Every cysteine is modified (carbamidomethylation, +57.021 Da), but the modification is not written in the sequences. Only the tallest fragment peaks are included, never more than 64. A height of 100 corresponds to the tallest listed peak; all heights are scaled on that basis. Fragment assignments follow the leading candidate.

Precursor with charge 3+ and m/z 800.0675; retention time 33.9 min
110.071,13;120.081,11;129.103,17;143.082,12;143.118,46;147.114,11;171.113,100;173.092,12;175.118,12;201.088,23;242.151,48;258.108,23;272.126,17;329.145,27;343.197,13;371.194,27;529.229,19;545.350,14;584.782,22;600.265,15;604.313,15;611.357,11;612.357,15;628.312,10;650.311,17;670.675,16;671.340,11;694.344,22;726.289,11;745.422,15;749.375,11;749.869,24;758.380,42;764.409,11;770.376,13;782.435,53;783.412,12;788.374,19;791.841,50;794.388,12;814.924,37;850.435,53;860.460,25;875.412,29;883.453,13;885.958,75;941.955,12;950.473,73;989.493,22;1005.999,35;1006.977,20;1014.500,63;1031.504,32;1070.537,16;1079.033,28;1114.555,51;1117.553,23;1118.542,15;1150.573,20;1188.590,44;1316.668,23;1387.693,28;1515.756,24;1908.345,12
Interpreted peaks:
147.114 y1+ +K
545.350 y4+ +ELR
745.422 y6+ +AE
860.460 y7+ +D
989.493 y8+ +E
1117.553 y9+ +Q
1188.590 y10+ +A
1316.668 y11+ +Q
1387.693 y12+ +A
694.344 y12++
1515.756 y13+ +Q
758.380 y13++
814.924 y14++ +I
850.435 y15++ +A
885.958 y16++ +A
950.473 y17++ +E
1014.500 y18++ +Q
1079.033 y19++ +E
1114.555 y20++ +A
171.113 b2+ +VA
242.151 b3+ +A
371.194 b4+ +E
770.376 b8+
883.453 b9+ +I
129.103 y1-H2O+
650.311 y11-NH3++
749.375 y13-H2O++
749.869 y13-NH3++
941.955 y17-NH3++
1005.999 y18-NH3++
1070.537 y19-NH3++
143.118 a2+
343.197 a4+
794.388 precursor-NH3+++
143.082 int. AA
173.092 int. AE-CO
201.088 int. AE
258.108 int. EQ
272.126 int. AAE
329.145 int. AEQ
Candidate sequences:
#1 VAAEQEAAIQAQAQEDAEELRK, secure, 99%
Mods: none | Molecular formula: C99H164N30O39 | Bond coverage: 17 of 21 | Neutral mass: 2397.181 Da | Stretches of unproven order: V1-A2, A17-E18, E19-R21

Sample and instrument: The sample analysed here came from Scophthalmus maximus. Turbot were injected intraperitoneally with PBS, live Edwardsiella piscicida EIB202, or inactivated EIB202 to test how immune stimulation changes the liver lipid droplet proteome. Liver lipid droplets were isolated 48 hours after injection and analysed by label-free quantitative proteomics. The sample: material: liver lipid droplets; time: 48 hours post-injection; treatment: PBS injection (control). Proteins were proteolysed with trypsin. For these measurements the instrument was Q Exactive HF and fragmentation was done by HCD.